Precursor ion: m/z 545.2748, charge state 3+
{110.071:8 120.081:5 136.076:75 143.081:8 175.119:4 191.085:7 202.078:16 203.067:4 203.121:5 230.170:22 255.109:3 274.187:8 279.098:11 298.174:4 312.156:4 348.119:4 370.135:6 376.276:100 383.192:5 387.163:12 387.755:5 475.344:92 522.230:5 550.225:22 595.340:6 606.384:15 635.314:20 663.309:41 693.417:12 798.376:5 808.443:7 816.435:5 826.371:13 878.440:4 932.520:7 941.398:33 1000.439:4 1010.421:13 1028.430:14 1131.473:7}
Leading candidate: DRDYIYDSMVK[+229.1629]
Estimated confidence: 0.99
Modifications: a TMT 6/10/11-plex tag on K11
Mass error: +0.3 ppm
Backbone bonds with an ion: 8 of 10
Measured neutral mass: 1632.803 Da
Annotated peaks:
| m/z | ion |
|---|---|
| 136.076 | Y immonium |
| 203.067 | internal-DS |
| 230.170 | whole tag |
| 255.109 | b2-NH3 |
| 279.098 | internal-DY |
| 370.135 | b3-NH3 |
| 376.276 | y1 |
| 387.163 | b3 |
| 475.344 | y2 |
| 522.230 | a4 |
| 550.225 | b4 |
| 606.384 | y3 |
| 635.314 | a5 |
| 663.309 | b5 |
| 693.417 | y4 |
| 798.376 | a6 |
| 808.443 | y5 |
| 826.371 | b6 |
| 941.398 | b7 |
| 1000.439 | a8 |
| 1010.421 | b8-H2O |
| 1028.430 | b8 |

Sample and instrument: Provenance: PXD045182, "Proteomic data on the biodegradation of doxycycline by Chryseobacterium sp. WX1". The biological material was derived from Chryseobacterium sp. P567. Recorded for this sample: strain: WX1; material: cells; time: 24 h; medium: doxycycline degradation medium. Proteins were proteolysed with trypsin. Acquisition: HCD on Orbitrap Exploris 480.